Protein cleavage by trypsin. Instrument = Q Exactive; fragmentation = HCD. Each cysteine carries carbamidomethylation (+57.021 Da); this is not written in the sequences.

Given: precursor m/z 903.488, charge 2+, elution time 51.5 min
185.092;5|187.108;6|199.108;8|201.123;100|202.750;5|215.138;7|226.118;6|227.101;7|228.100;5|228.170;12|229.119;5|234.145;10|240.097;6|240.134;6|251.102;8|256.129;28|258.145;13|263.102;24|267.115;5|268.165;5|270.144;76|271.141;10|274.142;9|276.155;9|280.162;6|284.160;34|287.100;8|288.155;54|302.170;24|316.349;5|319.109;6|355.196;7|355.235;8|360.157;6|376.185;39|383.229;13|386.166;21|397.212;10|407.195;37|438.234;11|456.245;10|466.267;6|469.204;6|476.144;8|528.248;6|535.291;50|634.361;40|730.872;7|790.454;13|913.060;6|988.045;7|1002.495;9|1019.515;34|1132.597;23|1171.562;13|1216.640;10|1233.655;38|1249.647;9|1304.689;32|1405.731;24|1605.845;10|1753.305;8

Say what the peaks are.
276.155 y2 +EK, 407.195 y3 +M, 535.291 y4 +K, 634.361 y5 +V, 790.454 y7 +GV, 1019.515 y9 +DN, 1132.597 y10 +I, 1233.655 y11 +T, 1304.689 y12 +A, 1405.731 y13 +T, 1605.845 y15 +SL, 201.123 b2 +TV, 288.155 b3 +S, 258.145 y2-H2O, 1002.495 y9-NH3, 1216.640 y11-NH3, 270.144 b3-H2O, 383.229 b4-H2O, 187.108 VS internal, 215.138 LT internal, 228.170 VK internal, 229.119 ID internal, 271.141 NGV internal, 284.160 SLT-H2O internal, 287.100 DNG internal, 302.170 SLT internal, 386.166 DNGV internal

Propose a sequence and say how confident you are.
TVSLTATIDNGVVKMEK 99%